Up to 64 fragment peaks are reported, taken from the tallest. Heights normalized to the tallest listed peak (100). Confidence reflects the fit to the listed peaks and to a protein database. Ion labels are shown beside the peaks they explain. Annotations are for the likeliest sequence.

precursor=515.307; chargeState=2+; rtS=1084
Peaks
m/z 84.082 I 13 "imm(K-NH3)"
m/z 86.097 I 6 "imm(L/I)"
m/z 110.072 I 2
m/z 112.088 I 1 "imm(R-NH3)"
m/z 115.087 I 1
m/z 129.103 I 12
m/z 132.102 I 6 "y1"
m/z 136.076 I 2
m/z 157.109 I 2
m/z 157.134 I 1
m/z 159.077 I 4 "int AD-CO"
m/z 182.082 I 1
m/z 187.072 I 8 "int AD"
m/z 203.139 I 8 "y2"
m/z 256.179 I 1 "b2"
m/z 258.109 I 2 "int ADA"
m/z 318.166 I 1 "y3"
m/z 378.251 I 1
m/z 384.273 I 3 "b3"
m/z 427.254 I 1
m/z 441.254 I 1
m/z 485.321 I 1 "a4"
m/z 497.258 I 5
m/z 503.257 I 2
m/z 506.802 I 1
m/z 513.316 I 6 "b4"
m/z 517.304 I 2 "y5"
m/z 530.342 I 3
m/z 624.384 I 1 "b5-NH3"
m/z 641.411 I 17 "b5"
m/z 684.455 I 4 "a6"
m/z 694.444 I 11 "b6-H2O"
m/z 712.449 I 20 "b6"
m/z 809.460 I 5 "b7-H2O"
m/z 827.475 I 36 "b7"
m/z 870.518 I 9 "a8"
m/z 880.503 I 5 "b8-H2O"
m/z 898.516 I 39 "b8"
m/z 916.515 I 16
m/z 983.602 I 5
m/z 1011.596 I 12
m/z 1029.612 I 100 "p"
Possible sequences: {"RVKEKADAL": "99%"}
Elemental formula: C44H80N14O14 | Explained intensity: 82% | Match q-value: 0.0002 | Measured neutral mass: 1028.599 Da

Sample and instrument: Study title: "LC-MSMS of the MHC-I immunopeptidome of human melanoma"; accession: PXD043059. The sample is from Homo sapiens. Conditions of this sample: extract: MHC class I immunoprecipitated peptides. Keep in mind that nobody digested this sample with a protease before measuring it. Instrument = orbitrap.